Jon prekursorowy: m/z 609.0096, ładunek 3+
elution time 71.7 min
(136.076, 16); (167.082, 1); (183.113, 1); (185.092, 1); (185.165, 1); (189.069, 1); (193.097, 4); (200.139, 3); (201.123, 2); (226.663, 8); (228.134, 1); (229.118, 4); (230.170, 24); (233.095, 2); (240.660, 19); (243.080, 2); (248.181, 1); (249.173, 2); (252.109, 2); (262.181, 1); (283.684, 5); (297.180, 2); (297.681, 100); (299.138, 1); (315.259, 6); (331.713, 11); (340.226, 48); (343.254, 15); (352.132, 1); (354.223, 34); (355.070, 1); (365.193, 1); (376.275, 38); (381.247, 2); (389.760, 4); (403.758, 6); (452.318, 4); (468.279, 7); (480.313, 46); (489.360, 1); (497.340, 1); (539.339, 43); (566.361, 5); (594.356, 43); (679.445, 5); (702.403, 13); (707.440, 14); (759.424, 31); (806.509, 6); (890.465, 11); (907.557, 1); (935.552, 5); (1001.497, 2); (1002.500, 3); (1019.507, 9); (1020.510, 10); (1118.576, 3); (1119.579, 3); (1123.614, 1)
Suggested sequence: [TMT6plex]-IHNIVEMGYYK[TMT6plex] (near certain)
Elemental formula: C79[13C]8H135N17[15N]2O21S | Error: +3.3 ppm | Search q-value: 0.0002 | Observed mass: 1824.007 Da
What each peak is:
(136.076, 16) [imm(Y)]; (167.082, 1) [unassigned]; (183.113, 1) [unassigned]; (185.092, 1) [unassigned]; (185.165, 1) [unassigned]; (189.069, 1) [int(MG)]; (193.097, 4) [unassigned]; (200.139, 3) [int(NI-CO)]; (201.123, 2) [int(VE-CO)]; (226.663, 8) [unassigned]; (228.134, 1) [int(NI)]; (229.118, 4) [int(VE)]; (230.170, 24) [tag ion]; (233.095, 2) [unassigned]; (240.660, 19) [b2++]; (243.080, 2) [unassigned]; (248.181, 1) [unassigned]; (249.173, 2) [unassigned]; (252.109, 2) [int(HN)]; (262.181, 1) [unassigned]; (283.684, 5) [unassigned]; (297.180, 2) [unassigned]; (297.681, 100) [b3++]; (299.138, 1) [unassigned]; (315.259, 6) [a1+]; (331.713, 11) [unassigned]; (340.226, 48) [unassigned]; (343.254, 15) [b1+]; (352.132, 1) [int(MGY)]; (354.223, 34) [b4++]; (355.070, 1) [unassigned]; (365.193, 1) [int(HNI)]; (376.275, 38) [y1+]; (381.247, 2) [unassigned]; (389.760, 4) [unassigned]; (403.758, 6) [b5++]; (452.318, 4) [a2+]; (468.279, 7) [b6++]; (480.313, 46) [b2+]; (489.360, 1) [unassigned]; (497.340, 1) [unassigned]; (539.339, 43) [y2+]; (566.361, 5) [a3+]; (594.356, 43) [b3+]; (679.445, 5) [a4+]; (702.403, 13) [y3+]; (707.440, 14) [b4+]; (759.424, 31) [y4+]; (806.509, 6) [b5+]; (890.465, 11) [y5+]; (907.557, 1) [a6+]; (935.552, 5) [b6+]; (1001.497, 2) [y6-H2O+]; (1002.500, 3) [y6-H2O+ isotope]; (1019.507, 9) [y6+]; (1020.510, 10) [y6+ isotope]; (1118.576, 3) [y7+]; (1119.579, 3) [y7+ isotope]; (1123.614, 1) [b8+]

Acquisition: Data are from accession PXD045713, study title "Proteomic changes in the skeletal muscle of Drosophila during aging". Sample organism: Drosophila melanogaster. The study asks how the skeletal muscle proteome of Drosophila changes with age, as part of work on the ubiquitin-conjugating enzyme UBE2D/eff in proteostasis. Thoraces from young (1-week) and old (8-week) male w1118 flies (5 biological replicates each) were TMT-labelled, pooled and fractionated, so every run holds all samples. Digest: trypsin. Tandem mass spectra were obtained on Orbitrap Fusion by means of HCD fragmentation.